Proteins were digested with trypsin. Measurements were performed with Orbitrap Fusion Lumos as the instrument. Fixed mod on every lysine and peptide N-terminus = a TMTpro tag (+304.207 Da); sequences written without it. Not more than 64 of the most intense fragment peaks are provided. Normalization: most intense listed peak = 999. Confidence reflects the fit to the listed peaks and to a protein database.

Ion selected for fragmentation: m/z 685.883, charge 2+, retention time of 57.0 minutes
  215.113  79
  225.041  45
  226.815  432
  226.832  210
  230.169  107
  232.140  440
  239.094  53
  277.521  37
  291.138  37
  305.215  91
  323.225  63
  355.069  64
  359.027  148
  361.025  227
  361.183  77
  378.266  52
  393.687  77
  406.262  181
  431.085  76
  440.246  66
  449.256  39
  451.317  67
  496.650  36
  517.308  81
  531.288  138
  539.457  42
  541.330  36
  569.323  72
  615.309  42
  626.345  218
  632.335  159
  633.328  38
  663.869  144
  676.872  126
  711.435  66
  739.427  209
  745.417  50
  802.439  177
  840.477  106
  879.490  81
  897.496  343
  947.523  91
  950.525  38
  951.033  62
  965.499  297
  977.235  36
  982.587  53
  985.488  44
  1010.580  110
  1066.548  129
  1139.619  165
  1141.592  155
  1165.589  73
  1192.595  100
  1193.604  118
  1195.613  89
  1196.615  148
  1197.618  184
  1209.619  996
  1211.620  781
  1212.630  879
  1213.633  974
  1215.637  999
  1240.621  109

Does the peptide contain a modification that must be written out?
No, nothing to report.

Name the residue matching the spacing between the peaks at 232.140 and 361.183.
The distance between the peaks is 129.043, which fits the residue mass of glutamate (E), 129.043.

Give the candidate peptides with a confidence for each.
1. TYGLTGIEGR: 0.99

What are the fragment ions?
y2-NH3 at 215.11, y2 at 232.14, whole tag at 305.22, y3 at 361.18, a1 at 378.27, b1 at 406.26, y5 at 531.29, a2 at 541.33, b2 at 569.32, y6-NH3 at 615.31, b3 at 626.35, y6 at 632.34, precursor-H2O^2 at 676.87, a4 at 711.44, b4 at 739.43, y7 at 745.42, y8 at 802.44, b5 at 840.48, b6-H2O at 879.49, b6 at 897.50, y9 at 965.50, a7 at 982.59, b7 at 1010.58, b8 at 1139.62

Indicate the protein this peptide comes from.
Octanoyltransferase (lipB, Q6MPS6), residues 118 to 127.

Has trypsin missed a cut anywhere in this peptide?
Zero.